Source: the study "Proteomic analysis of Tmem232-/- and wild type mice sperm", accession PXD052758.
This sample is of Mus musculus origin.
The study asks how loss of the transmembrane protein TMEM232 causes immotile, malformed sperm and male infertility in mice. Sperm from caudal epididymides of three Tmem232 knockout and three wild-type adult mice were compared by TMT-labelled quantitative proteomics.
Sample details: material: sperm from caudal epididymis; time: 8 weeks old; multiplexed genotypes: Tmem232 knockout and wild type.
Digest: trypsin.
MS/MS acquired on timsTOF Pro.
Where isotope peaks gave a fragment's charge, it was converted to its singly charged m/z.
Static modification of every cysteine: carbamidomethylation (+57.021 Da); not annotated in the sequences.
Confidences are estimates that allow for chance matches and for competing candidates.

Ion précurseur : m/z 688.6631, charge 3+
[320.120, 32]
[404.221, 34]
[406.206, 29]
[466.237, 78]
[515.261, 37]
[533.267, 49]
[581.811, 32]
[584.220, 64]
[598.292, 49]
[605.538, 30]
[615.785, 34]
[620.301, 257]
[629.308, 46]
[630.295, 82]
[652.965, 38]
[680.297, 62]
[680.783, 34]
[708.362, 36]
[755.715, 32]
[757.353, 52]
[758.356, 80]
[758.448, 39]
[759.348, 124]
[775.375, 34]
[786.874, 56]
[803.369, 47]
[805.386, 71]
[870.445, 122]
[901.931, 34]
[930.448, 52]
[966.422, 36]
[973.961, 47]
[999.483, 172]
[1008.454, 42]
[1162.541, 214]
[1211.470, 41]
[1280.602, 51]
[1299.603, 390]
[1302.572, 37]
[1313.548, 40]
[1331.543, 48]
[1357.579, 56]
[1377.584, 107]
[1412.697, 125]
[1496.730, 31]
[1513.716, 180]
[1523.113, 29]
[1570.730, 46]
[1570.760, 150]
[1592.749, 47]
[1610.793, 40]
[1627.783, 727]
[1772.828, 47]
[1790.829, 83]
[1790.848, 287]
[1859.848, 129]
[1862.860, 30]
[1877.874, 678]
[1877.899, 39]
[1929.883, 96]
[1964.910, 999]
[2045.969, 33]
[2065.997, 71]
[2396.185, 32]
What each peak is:
m/z 404.221: y3 +TQR
m/z 533.267: y4 +E
m/z 620.301: y5 +S
m/z 757.353: y6 +H
m/z 870.445: y7 +L
m/z 999.483: y8 +E
m/z 1162.541: y9 +Y
m/z 1299.603: y10 +H
m/z 1412.697: y11 +L
m/z 1513.716: y12 +T
m/z 1570.760: y13 +G
m/z 1627.783: y14 +G
m/z 1790.848: y15 +Y
m/z 1877.874: y16 +S
m/z 1964.910: y17 +S
m/z 515.261: y4-18
m/z 1496.730: y12-17
m/z 805.386: y14-18(2+)
m/z 1772.828: y15-18
m/z 1859.848: y16-18
m/z 930.448: y16-18(2+)
m/z 973.961: y17-18(2+)
Putative peptide: VSSYGGTLHYELHSETQR, 99%
PTMs: none
Elemental formula: C89H134N26O31
Precursor mass error: -1.6 ppm
Intensity explained: 70%
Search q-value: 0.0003
From protein: Laminin subunit alpha-5 (Lama5, Q61001)
Observed mass: 2062.967 Da
Order not fixed by the main ion series: T16-R18